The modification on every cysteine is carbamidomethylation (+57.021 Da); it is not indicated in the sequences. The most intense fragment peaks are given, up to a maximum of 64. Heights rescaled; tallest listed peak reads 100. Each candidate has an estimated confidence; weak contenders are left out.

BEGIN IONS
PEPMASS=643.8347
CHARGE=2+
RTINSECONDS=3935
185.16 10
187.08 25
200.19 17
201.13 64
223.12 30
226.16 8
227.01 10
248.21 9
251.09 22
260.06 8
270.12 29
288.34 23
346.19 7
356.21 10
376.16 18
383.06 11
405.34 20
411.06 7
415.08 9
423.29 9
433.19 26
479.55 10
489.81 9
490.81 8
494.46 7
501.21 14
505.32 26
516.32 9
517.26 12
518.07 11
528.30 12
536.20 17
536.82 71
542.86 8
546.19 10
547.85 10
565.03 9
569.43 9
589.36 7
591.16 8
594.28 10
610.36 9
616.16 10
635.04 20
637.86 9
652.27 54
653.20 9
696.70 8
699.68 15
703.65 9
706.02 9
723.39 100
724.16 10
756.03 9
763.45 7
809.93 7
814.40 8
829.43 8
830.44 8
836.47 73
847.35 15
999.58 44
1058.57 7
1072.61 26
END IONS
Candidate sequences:
  SLSYLAFEGATK (prob. 99%)
Elemental formula: C59H91N13O19 | Precursor error: -0.4 ppm | Bonds covered: 8 of 11 | Protein: Exosome complex component RRP40 (Exosc3, Q7TQK4) | Residues: 139-150 | Taxon: Mus musculus
Fragment ions: 723.39 (y7+) | 836.47 (y8+) | 201.13 (b2+) | 652.27 (y6+) | 999.58 (y9+) | 270.12 (b3-H2O+) | 433.19 (b4-H2O+) | 505.32 (y5+) | 635.04 (p-H2O++) | 376.16 (y4+) | 248.21 (y2+) | 653.20 (y6+ 13C) | 423.29 (a4+) | 260.06 (a3+)

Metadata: Species of origin: Mus musculus. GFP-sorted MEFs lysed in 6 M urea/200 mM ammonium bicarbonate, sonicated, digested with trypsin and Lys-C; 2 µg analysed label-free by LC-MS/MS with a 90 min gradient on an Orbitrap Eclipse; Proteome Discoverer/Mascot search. Sample conditions: material: oncogene-expressing (E1A, HRas G12V) mouse embryonic fibroblasts; genotype: Rnf144b knockdown (shRNA); medium: DMEM with 10% FBS. The enzyme used for digestion was trypsin. Fragment spectra were generated by HCD and measured on Orbitrap Eclipse. Fragments were measured at unit resolution, so match them within 0.5 m/z.